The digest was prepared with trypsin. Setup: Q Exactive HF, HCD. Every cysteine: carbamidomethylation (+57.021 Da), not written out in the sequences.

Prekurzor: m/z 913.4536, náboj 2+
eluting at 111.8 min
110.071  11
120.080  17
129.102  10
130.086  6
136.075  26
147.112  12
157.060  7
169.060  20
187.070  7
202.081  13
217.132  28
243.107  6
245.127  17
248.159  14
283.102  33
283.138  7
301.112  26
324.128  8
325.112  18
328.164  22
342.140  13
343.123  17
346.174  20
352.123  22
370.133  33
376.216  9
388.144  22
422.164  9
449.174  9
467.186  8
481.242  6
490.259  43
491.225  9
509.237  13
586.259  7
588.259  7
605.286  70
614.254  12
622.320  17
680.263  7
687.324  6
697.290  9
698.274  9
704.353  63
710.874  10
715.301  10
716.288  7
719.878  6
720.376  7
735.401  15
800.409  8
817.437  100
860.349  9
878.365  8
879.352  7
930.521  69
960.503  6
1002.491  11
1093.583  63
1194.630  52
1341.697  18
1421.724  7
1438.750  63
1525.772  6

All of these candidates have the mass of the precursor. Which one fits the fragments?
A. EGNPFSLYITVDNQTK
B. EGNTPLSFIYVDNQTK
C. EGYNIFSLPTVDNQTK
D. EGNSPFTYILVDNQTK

Final answer: D, EGNSPFTYILVDNQTK. The number of matched b and y ions is 10 for A, 9 for B, 7 for C and 17 for D.

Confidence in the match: 99%
Peaks accounted for: 817.437 [y7], 605.286 [y5], 930.521 [y8], 704.353 [y6], 1093.583 [y9], 1438.750 [y12], 1194.630 [y10], 490.259 [y4], 283.102 [b3-H2O], 370.133 [b4-H2O], 217.132 [internal-PF-CO], 136.075 [Y immonium], 301.112 [b3], 328.164 [internal-PFT-H2O], 388.144 [b4], 346.174 [internal-PFT], 169.060 [b2-H2O], 1341.697 [y11], 245.127 [internal-PF], 120.080 [F immonium], 622.320 [internal-PFTYI], 735.401 [internal-PFTYIL], 248.159 [y2], 202.081 [internal-NS], 509.237 [internal-PFTY], 614.254 [b6-H2O], 147.112 [y1], 710.874 [y12-H2O²⁺], 129.102 [y1-H2O], 715.301 [b7-H2O], 376.216 [y3], 878.365 [b8-H2O], 800.409 [y7-NH3], 467.186 [b5-H2O], 187.070 [b2], 1421.724 [y12-NH3], 588.259 [y5-NH3], 879.352 [b8-NH3], 716.288 [b7-NH3], 720.376 [y12²⁺ isotope], 719.878 [y12²⁺], 130.086 [y1-NH3], 243.107 [internal-NQ], 687.324 [y6-NH3], 1525.772 [y13]